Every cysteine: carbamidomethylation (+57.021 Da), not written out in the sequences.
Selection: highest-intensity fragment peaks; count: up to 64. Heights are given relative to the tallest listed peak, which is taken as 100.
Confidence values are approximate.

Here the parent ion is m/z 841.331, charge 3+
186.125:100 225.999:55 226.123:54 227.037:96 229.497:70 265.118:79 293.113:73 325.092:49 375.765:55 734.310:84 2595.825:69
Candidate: YENFDNEDEKNNM(ox)EPNDCTK
How sure: weak
Neutral mass: 2520.971 Da
What each peak is:
734.310 → y6
293.113 → b2
265.118 → a2

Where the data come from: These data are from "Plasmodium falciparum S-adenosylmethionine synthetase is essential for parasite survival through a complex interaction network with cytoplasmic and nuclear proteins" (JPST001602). Experimental condition: organism: Plasmodium falciparum; strain: NF54; extract: streptavidin pull-down of biotinylated proteins; method: nanoLC-MS/MS Orbitrap Exploris 480 DDA positive mode. Digestion: trypsin. Fragmentation: HCD.